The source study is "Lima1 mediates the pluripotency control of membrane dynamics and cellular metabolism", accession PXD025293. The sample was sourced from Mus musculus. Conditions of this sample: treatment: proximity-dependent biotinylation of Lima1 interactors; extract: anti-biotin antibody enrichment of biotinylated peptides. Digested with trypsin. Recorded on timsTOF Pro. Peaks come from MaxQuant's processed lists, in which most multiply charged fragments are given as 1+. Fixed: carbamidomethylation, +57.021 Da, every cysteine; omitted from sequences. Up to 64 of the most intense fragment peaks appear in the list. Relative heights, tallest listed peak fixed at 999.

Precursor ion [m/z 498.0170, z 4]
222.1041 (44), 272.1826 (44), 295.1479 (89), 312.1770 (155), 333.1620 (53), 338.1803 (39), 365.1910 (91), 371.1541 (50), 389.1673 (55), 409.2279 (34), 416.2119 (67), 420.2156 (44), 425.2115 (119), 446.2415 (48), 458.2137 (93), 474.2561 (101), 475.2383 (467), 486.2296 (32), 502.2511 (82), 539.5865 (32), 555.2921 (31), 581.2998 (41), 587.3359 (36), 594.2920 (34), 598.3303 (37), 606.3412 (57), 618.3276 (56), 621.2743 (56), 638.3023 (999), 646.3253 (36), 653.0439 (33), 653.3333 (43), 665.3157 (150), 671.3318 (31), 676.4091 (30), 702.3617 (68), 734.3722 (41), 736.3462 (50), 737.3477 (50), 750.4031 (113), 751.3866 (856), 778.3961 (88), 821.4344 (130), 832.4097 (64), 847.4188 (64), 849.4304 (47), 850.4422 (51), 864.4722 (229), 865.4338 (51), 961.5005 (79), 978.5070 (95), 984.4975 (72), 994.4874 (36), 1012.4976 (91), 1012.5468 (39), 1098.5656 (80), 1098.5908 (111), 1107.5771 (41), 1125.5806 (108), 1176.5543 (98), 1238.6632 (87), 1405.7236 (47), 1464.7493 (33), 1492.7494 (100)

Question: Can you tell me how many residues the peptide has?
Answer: A total of 15 residues.

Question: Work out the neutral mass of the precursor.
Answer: In daltons, 1988.039, from (m/z − 1.00728) × 4.

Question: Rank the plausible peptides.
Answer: IYLHNHLSFILYYHR
Match probability: 99%

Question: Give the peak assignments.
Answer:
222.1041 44 unassigned
272.1826 44 unassigned
295.1479 89 y2-NH3
312.1770 155 y2
333.1620 53 unassigned
338.1803 39 internal HLS
365.1910 91 internal LHN
371.1541 50 unassigned
389.1673 55 internal HNH
409.2279 34 unassigned
416.2119 67 unassigned
420.2156 44 unassigned
425.2115 119 unassigned
446.2415 48 b7^2
458.2137 93 y3-NH3
474.2561 101 unassigned
475.2383 467 y3
486.2296 32 unassigned
502.2511 82 internal LHNH
539.5865 32 unassigned
555.2921 31 unassigned
581.2998 41 unassigned
587.3359 36 unassigned
594.2920 34 unassigned
598.3303 37 unassigned
606.3412 57 unassigned
618.3276 56 unassigned
621.2743 56 y4-NH3
638.3023 999 y4
646.3253 36 unassigned
653.0439 33 unassigned
653.3333 43 unassigned
665.3157 150 unassigned
671.3318 31 unassigned
676.4091 30 unassigned
702.3617 68 unassigned
734.3722 41 unassigned
736.3462 50 unassigned
737.3477 50 unassigned
750.4031 113 a6
751.3866 856 y5
778.3961 88 b6
821.4344 130 unassigned
832.4097 64 unassigned
847.4188 64 unassigned
849.4304 47 unassigned
850.4422 51 unassigned
864.4722 229 y6
865.4338 51 unassigned
961.5005 79 unassigned
978.5070 95 b8
984.4975 72 unassigned
994.4874 36 unassigned
1012.4976 91 unassigned
1012.5468 39 unassigned
1098.5656 80 y8
1098.5908 111 unassigned
1107.5771 41 b9-H2O
1125.5806 108 b9
1176.5543 98 unassigned
1238.6632 87 b10
1405.7236 47 unassigned
1464.7493 33 unassigned
1492.7494 100 unassigned